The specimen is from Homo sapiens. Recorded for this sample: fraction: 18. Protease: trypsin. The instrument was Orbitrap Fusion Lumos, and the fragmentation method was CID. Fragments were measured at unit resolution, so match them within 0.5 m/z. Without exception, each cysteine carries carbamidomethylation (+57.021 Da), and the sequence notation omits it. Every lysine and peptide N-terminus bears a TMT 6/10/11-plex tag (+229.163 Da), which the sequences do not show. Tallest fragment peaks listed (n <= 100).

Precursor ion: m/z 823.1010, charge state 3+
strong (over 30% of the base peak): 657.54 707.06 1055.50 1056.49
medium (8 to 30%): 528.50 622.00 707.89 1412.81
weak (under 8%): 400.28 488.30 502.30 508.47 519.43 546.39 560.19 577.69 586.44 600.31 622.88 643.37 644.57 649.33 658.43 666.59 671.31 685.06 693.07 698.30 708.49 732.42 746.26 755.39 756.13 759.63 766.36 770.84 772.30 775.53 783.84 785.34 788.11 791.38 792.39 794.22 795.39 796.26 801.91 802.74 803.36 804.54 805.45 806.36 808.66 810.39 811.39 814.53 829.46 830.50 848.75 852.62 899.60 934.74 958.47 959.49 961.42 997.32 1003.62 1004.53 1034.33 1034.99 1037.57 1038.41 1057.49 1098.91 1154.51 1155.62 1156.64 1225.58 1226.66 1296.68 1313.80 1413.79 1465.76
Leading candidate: RFSQGPTPAAAVPEGTAAEGAPR
ID confidence: 0.99
Mods: only the fixed ones; Monoisotopic mass: 2466.2818 Da; Precursor mass error: -0.3 ppm; Matched intensity: 72%; Backbone bonds with an ion: 8 of 22; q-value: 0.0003; Protein match: tRNA-dihydrouridine(47) synthase [NAD(P)(+)]-like (DUS3L, Q96G46); Position in protein: 234-256; Organism: Homo sapiens; Residues the ladder does not order: R1-G5, P6-A9, G15-E19, G20-R23
Peak assignments: 400.28 y4; 829.46 y9; 958.47 y10; 1055.50 y11; 528.50 y11^2+; 1154.51 y12; 805.45 b5; 586.44 b9^2+; 622.00 b10^2+; 1313.80 b11; 657.54 b11^2+; 1412.81 b12; 707.06 b12^2+; 806.36 b5 M+1; 830.50 y9 M+1; 959.49 y10 M+1; 1056.49 y11 M+1; 1155.62 y12 M+1; 1413.79 b12 M+1